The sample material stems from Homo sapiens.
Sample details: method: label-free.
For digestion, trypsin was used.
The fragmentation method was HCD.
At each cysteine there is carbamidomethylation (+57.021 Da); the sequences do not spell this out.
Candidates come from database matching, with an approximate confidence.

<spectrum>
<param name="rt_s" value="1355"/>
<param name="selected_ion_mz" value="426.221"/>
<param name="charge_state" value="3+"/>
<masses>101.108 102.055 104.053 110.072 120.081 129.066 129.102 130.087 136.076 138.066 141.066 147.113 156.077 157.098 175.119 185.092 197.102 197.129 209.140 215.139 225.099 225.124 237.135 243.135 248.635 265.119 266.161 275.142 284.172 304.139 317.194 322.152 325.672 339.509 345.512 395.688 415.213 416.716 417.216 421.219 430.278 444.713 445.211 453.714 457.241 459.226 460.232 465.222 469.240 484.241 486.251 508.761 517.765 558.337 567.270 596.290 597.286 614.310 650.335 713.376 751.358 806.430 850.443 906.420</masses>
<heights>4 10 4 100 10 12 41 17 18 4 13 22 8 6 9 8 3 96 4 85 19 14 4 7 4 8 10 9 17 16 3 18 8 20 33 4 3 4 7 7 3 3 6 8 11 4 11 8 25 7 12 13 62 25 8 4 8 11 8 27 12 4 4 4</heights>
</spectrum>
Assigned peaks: 147.11 is y1 +K; 284.17 is y2 +H; 415.21 is y3 +M; 486.25 is y4 +A; 614.31 is y5 +Q; 713.38 is y6 +V; 850.44 is y7 +H; 469.24 is y8++ +S; 517.77 is y9++ +P; 345.51 is y9+++; 243.14 is b2 +EL; 129.10 is y1-H2O; 130.09 is y1-NH3; 266.16 is y2-H2O; 597.29 is y5-NH3; 460.23 is y8-H2O++; 508.76 is y9-H2O++; 225.12 is b2-H2O; 102.06 is a1; 215.14 is a2; 157.10 is int PS-CO; 185.09 is int PS; 197.10 is int SH-CO; 209.14 is int HV-CO; 225.10 is int SH; 237.14 is int HV; 304.14 is int PSH-H2O; 322.15 is int PSH; 421.22 is int PSHV; 101.11 is Imm-K; 104.05 is Imm-M; 110.07 is Imm-H
Top candidate: ELPSHVQAMHK
How sure: firm
Taxon: Homo sapiens; Order not fixed by the main ion series: E1-L2